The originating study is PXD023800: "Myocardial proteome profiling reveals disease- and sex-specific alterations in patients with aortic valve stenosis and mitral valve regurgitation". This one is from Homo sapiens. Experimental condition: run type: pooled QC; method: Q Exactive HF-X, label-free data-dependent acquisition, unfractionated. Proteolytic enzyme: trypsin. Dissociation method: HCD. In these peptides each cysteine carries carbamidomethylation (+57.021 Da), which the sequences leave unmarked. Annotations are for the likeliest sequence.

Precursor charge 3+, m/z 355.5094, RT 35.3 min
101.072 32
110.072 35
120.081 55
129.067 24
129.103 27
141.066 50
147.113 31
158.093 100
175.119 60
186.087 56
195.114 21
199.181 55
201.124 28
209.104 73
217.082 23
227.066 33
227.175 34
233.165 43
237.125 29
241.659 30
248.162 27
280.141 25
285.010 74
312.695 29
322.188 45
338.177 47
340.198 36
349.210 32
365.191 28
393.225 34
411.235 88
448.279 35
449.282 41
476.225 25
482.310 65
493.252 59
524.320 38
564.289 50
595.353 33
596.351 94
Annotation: 175.119: y1 +R; 365.191: y2 +W(+3.99); 493.252: y3 +Q; 564.289: y4 +A; 186.087: b2 +AN; 476.225: y3-17; 158.093: a2; 101.072: Imm-Q
Candidate: ANSEVAQW(+3.99)R
Estimated confidence: fairly high, 90%
Alternative assignments: nothing close
Elemental formula: C44H69N15O16 | Precursor error: +1.6 ppm | Explained intensity: 23% | Bond coverage: 5 of 8 | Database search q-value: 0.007 | Observed mass: 1063.506 Da | Residues the ladder does not order: A1-N2, S3-V5